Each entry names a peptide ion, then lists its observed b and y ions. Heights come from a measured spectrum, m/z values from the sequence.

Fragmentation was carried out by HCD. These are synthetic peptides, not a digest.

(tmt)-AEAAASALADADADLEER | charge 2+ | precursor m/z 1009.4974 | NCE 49
175.119	70	y1
301.207	66	b1
304.162	45	y2
430.250	100	b2
433.204	4	y3
501.287	64	b3
546.288	28	y4
572.324	52	b4
643.361	28	b5
661.315	2	y5
730.393	22	b6
732.352	10	y6
801.430	10	b7
914.514	2	b8
918.416	2	y8

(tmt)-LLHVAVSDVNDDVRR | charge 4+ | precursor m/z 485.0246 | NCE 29
175.119	4	y1
215.648	17	y3^2
273.161	6	y4^2
297.202	55	b3^2
343.254	4	b1
346.736	18	b4^2
382.255	19	b5^2
430.288	3	y3
431.789	3	b6^2
437.230	19	y7^2
456.338	31	b2
475.305	1	b7^2
494.587	2	y13^3
494.744	5	y8^2
532.819	10	b8^2
538.260	28	y9^2
545.315	3	y4
582.353	1	b9^2
587.794	43	y10^2
593.397	35	b3
623.313	100	y11^2
672.847	26	y12^2
692.466	2	b4
754.401	3	b12^2
763.503	1	b5

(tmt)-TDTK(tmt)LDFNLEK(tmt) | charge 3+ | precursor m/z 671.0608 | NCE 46
331.218	23	b1
376.276	75	y1
446.245	100	b2
452.779	15	b4^2
505.318	40	y2
509.321	7	b5^2
547.292	22	b3
566.834	78	b6^2
618.402	20	y3
640.369	6	b7^2
697.390	24	b8^2
732.445	18	y4
783.469	3	y9^2
879.514	25	y5
994.541	12	y6
1107.625	8	y7
1132.661	7	b6
1393.773	2	b8

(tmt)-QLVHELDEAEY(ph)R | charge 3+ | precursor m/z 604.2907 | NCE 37
175.119	12	y1
354.224	62	b4^2
358.229	20	b1
418.149	21	y2
418.745	49	b5^2
471.313	48	b2
475.287	5	b6^2
532.801	18	b7^2
547.191	7	y3
570.381	100	b3
597.322	7	b8^2
618.228	22	y4
621.245	6	y9^2
632.840	2	b9^2
707.440	10	b4
747.271	13	y5
836.483	2	b5
862.298	29	y6
975.382	23	y7
1104.425	8	y8
1241.483	2	y9

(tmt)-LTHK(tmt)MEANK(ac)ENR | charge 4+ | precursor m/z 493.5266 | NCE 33
175.119	60	y1
289.162	66	y2
291.184	53	b3^2
294.659	6	y4^2
313.544	100	b4^3
343.254	17	b1
357.225	23	b5^3
400.239	52	b6^3
418.204	33	y3
423.918	13	b7^3
444.302	54	b2
469.813	52	b4^2
535.333	19	b5^2
588.310	33	y4
599.855	24	b6^2
635.373	12	b7^2
692.395	18	b8^2
695.869	12	y9^2
702.353	33	y5
773.390	36	y6
902.433	15	y7

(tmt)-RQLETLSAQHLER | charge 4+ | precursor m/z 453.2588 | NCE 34
175.119	62	y1
193.639	5	b1^2
257.669	3	b2^2
277.656	56	y4^2
304.162	34	y2
341.685	2	y5^2
377.204	4	y6^2
378.732	17	b4^2
386.271	11	b1
417.246	100	y3
420.720	7	y7^2
429.256	51	b5^2
465.263	10	b10^3
485.798	47	b6^2
502.958	3	b11^3
529.314	98	b7^2
545.972	3	b12^3
554.305	71	y4
564.832	54	b8^2
628.862	53	b9^2
682.363	9	y5
753.400	4	y6
756.457	2	b4
840.432	7	y7
857.504	3	b5
970.588	2	b6
1057.620	2	b7
1128.657	5	b8

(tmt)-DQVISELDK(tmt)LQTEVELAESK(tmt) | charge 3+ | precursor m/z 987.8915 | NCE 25
376.276	17	y1
463.308	33	y2
592.350	17	y3
663.387	33	y4
743.930	17	b9^2
776.472	17	y5
800.472	33	b10^2
864.501	50	b11^2
905.514	17	y6
915.025	17	b12^2
917.040	100	y12^2
979.546	50	b13^2
1004.583	17	y7
1029.080	50	b14^2
1093.601	33	b15^2
1129.594	50	b8
1139.133	17	y16^2
1150.144	50	b16^2
1185.662	33	b17^2
1195.675	17	y17^2
1250.183	33	b18^2
1293.699	17	b19^2
1309.239	17	y19^2

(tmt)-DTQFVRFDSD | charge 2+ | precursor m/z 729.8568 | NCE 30
221.077	5	y2
336.104	1	y3
345.197	21	b1
446.245	4	b2
483.172	2	y4
488.774	18	b6^2
562.309	4	b7^2
574.303	9	b3
619.822	100	b8^2
639.273	3	y5
663.338	15	b9^2
721.372	29	b4
738.342	2	y6
820.440	7	b5
885.410	2	y7
1013.469	1	y8
1114.516	9	y9

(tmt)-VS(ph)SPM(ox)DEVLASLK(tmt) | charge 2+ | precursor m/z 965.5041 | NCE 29
329.239	82	b1
376.276	90	y1
489.360	36	y2
496.237	48	b2
576.392	66	y3
583.269	41	b3
647.429	43	y4
760.513	39	y5
859.581	20	y6
942.384	43	b6
988.624	100	y7
1103.651	8	y8
1347.739	33	y10
1354.616	9	b10
1434.771	31	y11

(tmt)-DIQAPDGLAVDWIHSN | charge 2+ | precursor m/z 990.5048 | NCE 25
345.197	9	b1
357.152	100	y3
458.281	11	b2
470.236	17	y4
586.340	15	b3
656.315	26	y5
657.377	36	b4
771.342	17	y6
869.457	29	b6
870.410	20	y7
880.962	71	b14^2
924.478	62	b15^2
926.478	24	b7
1039.562	13	b8
1110.599	12	b9
1111.553	14	y10
1209.668	11	b10
1324.695	27	b11
1623.858	7	b13

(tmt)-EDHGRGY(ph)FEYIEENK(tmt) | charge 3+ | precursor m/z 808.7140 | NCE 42
306.153	6	b3^2
334.664	4	b4^2
359.213	23	b1
376.276	47	y1
412.714	7	b5^2
441.225	6	b6^2
474.240	100	b2
490.319	34	y2
562.740	6	b7^2
611.299	12	b3
619.361	31	y3
636.274	4	b8^2
668.320	7	b4
700.795	21	b9^2
748.404	35	y4
861.488	13	y5
975.951	5	y13^2
1024.551	9	y6

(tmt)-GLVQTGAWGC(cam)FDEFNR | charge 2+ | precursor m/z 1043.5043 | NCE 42
175.119	38	y1
287.192	87	b1
289.162	8	y2
400.276	100	b2
436.230	24	y3
499.344	44	b3
565.273	56	y4
627.403	26	b4
680.300	4	y5
728.450	7	b5
785.472	16	b6
827.368	3	y6
856.509	16	b7
987.399	2	y7
1042.588	2	b8
1044.420	5	y8
1099.610	2	b9
1230.500	2	y9
1301.537	1	y10
1358.558	4	y11
1459.606	3	y12